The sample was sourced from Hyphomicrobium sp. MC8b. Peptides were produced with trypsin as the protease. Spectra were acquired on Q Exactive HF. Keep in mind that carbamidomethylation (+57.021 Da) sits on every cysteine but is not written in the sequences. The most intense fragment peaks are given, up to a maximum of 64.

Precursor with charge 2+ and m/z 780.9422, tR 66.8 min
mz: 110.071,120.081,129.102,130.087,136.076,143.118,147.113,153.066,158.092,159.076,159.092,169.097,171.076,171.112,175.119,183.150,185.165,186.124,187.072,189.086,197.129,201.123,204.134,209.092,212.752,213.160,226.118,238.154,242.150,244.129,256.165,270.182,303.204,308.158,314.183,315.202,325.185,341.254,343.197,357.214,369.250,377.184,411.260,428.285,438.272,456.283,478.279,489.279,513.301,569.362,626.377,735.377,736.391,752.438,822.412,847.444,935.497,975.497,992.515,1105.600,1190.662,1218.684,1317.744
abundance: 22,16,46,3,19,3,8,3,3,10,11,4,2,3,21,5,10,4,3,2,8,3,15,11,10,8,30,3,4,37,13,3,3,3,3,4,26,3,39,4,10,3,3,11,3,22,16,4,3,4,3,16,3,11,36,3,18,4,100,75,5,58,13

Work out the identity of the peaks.
imm. F 120.081, internal IG-CO 143.118, y1-NH3 158.092, internal IG 171.112, y1 175.119, internal VI-CO 185.165, internal IS 201.123, internal VI 213.160, b2-H2O 226.118, b2 244.129, y3-NH3 314.183, a3 315.202, b3-H2O 325.185, internal KVI 341.254, b3 343.197, a4 428.285, b4-H2O 438.272, b4 456.283, y4 478.279, b5 569.362, b6 626.377, y7 735.377, y8 822.412, y9 935.497, y10-NH3 975.497, y10 992.515, y11 1105.600, y12 1218.684, y13 1317.744

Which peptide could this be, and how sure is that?
DKVIIGISGAEFGVR
P(correct): 99%
Next best: n/a

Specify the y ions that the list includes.
y1, y4, y7, y8, y9, y10, y11, y12 and y13.

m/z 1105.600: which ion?
m/z: 1105.600 | Ion: y11 | Description: the last 11 residues (IGISGAEFGVR), charge 1+

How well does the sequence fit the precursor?
Expected m/z 780.9408; deviation +1.7 ppm.